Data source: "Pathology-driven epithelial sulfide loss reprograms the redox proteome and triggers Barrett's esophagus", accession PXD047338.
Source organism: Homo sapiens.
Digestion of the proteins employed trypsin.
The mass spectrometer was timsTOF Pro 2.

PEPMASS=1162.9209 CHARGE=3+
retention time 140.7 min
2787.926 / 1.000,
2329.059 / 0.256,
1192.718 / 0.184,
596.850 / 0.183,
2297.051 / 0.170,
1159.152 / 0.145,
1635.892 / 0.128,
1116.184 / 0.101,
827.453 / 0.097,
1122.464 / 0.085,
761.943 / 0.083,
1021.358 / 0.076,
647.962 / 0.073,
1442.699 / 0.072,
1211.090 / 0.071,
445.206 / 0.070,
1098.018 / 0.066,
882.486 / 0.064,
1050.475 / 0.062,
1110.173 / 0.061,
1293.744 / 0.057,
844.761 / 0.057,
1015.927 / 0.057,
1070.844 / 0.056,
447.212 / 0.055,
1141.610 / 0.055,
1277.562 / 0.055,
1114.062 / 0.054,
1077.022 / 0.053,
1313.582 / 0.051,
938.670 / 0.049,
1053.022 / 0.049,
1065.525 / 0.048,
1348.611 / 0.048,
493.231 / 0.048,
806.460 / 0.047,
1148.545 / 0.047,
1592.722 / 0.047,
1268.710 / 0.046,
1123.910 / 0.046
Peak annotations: 1635.892 y15, 1098.018 b19++, 1148.545 b20++
Match: STWEVISNSEDFKNTIPM[+15.9949]VTPPPPPVFSLLK (prob. 60%)
Measured neutral mass: 3485.741 Da